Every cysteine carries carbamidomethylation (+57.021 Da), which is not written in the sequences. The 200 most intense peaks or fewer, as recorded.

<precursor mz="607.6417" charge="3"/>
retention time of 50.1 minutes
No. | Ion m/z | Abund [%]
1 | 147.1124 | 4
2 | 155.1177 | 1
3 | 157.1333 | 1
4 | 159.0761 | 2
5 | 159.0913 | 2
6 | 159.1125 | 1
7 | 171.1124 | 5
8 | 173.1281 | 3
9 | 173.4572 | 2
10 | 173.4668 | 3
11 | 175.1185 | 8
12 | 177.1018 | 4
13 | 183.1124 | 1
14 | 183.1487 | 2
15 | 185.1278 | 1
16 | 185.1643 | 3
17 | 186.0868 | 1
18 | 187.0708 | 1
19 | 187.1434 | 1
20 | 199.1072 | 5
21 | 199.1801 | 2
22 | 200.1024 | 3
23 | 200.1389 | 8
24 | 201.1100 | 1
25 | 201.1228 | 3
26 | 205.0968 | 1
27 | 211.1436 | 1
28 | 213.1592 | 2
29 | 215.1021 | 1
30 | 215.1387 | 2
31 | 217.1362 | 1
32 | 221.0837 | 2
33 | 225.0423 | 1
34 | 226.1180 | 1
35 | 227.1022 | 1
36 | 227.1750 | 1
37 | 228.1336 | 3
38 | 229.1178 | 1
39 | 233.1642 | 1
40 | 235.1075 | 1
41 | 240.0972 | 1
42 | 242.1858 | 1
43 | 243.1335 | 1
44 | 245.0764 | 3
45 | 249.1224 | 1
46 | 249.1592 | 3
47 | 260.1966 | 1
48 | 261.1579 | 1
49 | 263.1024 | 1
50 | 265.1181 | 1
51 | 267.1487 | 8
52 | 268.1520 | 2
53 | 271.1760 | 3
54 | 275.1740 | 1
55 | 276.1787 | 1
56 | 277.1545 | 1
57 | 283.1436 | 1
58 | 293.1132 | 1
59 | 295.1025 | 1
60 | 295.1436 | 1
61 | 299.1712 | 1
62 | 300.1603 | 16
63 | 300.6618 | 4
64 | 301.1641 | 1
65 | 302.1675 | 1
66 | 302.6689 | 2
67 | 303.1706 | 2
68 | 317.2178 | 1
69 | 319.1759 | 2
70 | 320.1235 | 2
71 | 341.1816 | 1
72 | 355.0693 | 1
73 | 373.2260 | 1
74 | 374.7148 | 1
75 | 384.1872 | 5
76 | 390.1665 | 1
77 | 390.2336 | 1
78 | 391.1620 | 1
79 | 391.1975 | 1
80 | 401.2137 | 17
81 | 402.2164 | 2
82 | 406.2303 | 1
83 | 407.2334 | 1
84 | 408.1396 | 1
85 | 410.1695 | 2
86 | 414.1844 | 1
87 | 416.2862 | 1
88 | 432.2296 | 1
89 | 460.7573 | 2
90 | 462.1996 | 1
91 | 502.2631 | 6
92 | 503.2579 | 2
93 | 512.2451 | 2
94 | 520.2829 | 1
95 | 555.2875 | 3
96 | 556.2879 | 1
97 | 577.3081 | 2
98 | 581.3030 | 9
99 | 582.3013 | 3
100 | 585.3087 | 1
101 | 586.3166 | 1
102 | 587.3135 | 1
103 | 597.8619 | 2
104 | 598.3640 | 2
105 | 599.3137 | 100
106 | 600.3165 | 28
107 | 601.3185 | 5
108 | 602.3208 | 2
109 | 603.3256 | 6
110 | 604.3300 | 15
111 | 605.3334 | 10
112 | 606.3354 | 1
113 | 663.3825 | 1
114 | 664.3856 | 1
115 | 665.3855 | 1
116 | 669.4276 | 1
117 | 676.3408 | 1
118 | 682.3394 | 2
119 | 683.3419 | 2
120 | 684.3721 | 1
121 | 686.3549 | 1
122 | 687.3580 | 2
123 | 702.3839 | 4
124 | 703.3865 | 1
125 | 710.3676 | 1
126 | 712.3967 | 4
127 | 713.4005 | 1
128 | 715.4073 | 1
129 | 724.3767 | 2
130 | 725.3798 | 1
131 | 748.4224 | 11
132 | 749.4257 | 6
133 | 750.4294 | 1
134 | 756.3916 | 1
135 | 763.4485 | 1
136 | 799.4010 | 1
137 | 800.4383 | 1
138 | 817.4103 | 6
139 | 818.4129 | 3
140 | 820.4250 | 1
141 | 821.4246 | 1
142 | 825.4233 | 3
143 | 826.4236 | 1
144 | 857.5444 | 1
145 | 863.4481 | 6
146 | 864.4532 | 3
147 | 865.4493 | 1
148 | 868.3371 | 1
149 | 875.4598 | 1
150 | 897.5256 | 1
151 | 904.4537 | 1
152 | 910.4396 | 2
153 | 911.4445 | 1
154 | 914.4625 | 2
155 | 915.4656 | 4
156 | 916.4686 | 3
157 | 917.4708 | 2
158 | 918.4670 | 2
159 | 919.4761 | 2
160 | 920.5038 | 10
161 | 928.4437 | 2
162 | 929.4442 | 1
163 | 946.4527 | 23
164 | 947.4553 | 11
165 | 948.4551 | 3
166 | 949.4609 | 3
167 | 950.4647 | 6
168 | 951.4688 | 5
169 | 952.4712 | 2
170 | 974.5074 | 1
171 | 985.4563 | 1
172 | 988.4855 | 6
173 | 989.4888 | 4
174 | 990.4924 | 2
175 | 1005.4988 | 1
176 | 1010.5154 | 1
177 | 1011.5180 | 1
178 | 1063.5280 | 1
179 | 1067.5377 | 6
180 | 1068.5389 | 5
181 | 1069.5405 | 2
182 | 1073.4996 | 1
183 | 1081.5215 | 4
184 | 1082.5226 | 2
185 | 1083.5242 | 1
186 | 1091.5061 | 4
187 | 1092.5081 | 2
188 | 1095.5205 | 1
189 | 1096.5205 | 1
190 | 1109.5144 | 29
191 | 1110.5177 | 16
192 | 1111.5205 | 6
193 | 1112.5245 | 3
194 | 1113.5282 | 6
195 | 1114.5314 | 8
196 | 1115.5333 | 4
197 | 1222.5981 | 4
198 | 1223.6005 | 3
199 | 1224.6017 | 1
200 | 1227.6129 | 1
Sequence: KLMETVDEYIPTPER
Estimated confidence: 99%
Other possibilities: nothing close
Theoretical neutral mass: 1819.9026 Da
Bond coverage: 10 of 14
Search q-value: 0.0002
Residues whose order the peaks leave open: K1-L2, T5-V6, P11-T12, P13-E14
Ions assigned:
ion	m/z
int PT-CO	171.1124
int TV-CO	173.1281
y1	175.1185
int TV-H2O	183.1124
int IP-CO	183.1487
int PT	199.1072
y3 2+	201.1100
int TV	201.1228
int IP	211.1436
int VD	215.1021
int PE	227.1022
b2	242.1858
int DE	245.0764
int YI-CO	249.1592
int EY-CO	265.1181
int YI	277.1545
int EY	293.1132
y5 2+	300.1603
y5 2+ isotope	300.6618
y5 2+ 2nd isotope	301.1641
b3	373.2260
y3-NH3	384.1872
y3	401.2137
y3 isotope	402.2164
int DEY	408.1396
b4	502.2631
y5-H2O	581.3030
y5-H2O isotope	582.3013
b5-H2O	585.3087
y5	599.3137
y5 isotope	600.3165
y5 2nd isotope	601.3185
y5 3rd isotope	602.3208
b6-H2O	684.3721
b6	702.3839
b6 isotope	703.3865
y6	712.3967
y6 isotope	713.4005
b7-H2O	799.4010
b7	817.4103
b7 isotope	818.4129
y7	875.4598
b8-H2O	928.4437
b8-H2O isotope	929.4442
b8	946.4527
b8 isotope	947.4553
b8 2nd isotope	948.4551
b8 3rd isotope	949.4609
a9	1081.5215
a9 isotope	1082.5226
a9 2nd isotope	1083.5242
b9-H2O	1091.5061
b9-H2O isotope	1092.5081
b9	1109.5144
b9 isotope	1110.5177
b9 2nd isotope	1111.5205
b9 3rd isotope	1112.5245
b10	1222.5981
b10 isotope	1223.6005
b10 2nd isotope	1224.6017

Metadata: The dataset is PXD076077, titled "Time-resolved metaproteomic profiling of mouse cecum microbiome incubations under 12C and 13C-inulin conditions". The proteins had been digested by trypsin. Fragmentation: HCD; instrument: Orbitrap Fusion.